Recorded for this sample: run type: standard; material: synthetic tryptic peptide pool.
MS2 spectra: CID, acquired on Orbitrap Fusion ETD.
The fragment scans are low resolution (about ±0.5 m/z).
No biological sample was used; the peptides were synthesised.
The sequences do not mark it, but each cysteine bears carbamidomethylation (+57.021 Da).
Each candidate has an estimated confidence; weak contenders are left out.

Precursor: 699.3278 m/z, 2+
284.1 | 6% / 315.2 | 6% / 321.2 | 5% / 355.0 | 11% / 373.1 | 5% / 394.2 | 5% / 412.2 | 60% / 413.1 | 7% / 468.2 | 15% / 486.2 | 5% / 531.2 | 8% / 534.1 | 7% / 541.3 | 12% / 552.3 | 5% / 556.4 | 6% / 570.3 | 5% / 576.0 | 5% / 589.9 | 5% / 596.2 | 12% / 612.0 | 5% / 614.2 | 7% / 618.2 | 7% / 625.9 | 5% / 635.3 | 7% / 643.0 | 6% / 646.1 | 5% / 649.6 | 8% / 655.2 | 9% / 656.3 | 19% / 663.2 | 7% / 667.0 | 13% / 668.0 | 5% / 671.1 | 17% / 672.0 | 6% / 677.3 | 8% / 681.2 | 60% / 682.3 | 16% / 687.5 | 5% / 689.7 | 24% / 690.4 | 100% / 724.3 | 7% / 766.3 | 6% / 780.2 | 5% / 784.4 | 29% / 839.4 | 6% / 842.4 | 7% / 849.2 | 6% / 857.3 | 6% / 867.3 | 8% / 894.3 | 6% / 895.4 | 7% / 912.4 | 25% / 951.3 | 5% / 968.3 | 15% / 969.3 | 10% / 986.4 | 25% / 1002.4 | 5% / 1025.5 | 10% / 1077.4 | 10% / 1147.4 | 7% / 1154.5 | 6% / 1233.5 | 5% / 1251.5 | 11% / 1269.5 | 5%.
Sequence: ENELQQDEPPAK [0.99]
Formula: C58H92N16O24; Monoisotopic mass: 1396.6470 Da; Precursor error: -4.3 ppm; Share of listed intensity explained: 56%; Bond coverage: 9 of 11; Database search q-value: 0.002; Neutral mass: 1396.641 Da; Cleavage: one end was not made by the enzyme; Residues whose order the peaks leave open: E1-N2, P10-A11
Identified fragments: y3 315.2; b3-H2O 355.0; b3 373.1; y4-H2O 394.2; y4 412.2; y4 13C 413.1; b4-H2O 468.2; b4 486.2; y5 541.3; b5-H2O 596.2; b5 614.2; y6 656.3; prec-H2O++ 690.4; b6-H2O 724.3; y7-H2O 766.3; y7 784.4; b7-H2O 839.4; b7 857.3; y8-H2O 894.3; y8-NH3 895.4; y8 912.4; b8-H2O 968.3; b8 986.4; y9 1025.5; y10 1154.5; b11-H2O 1233.5; b11 1251.5